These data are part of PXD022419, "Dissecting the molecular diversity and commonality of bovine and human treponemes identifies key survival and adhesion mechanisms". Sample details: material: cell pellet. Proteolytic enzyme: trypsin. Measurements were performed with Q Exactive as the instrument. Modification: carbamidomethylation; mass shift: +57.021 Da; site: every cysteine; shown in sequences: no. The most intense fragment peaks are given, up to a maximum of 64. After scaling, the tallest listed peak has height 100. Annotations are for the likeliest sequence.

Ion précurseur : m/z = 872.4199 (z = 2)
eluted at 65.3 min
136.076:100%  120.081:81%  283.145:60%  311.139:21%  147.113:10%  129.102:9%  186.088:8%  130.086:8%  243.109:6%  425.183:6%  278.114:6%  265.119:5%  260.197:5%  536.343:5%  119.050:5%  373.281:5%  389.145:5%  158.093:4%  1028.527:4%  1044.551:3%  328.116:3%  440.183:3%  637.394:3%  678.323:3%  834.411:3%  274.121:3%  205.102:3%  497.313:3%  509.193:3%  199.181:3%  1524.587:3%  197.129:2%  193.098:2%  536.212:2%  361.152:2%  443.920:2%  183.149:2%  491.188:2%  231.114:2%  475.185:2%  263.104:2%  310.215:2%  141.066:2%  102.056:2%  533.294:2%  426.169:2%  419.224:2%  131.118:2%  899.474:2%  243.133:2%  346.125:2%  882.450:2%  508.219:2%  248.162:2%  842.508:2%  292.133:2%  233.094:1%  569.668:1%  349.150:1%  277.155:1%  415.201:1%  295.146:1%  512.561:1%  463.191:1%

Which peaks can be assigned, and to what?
[(147.11, "y1 +K"), (260.20, "y2 +L"), (373.28, "y3 +L"), (536.34, "y4 +Y"), (637.39, "y5 +T"), (1028.53, "y8 +FDE"), (311.14, "b2 +FY"), (425.18, "b3 +N"), (129.10, "y1-H2O"), (130.09, "y1-NH3"), (536.21, "b5-NH3"), (283.15, "a2"), (158.09, "internal-NA-CO"), (186.09, "internal-NA"), (243.11, "internal-NAG"), (263.10, "internal-FD"), (265.12, "internal-TY"), (277.16, "internal-YL"), (278.11, "internal-YN"), (328.12, "internal-DET-H2O"), (346.13, "internal-DET"), (349.15, "internal-YNA"), (426.17, "internal-YFD"), (102.06, "Imm-E"), (120.08, "Imm-F"), (136.08, "Imm-Y")]

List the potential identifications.
#1 FYNAGYFDETYLLK - 99%

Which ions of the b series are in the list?
b2 and b3.

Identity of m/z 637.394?
The peak at m/z 637.394 is y5: the last 5 residues (TYLLK), charge 1+.

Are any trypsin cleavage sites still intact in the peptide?
Zero.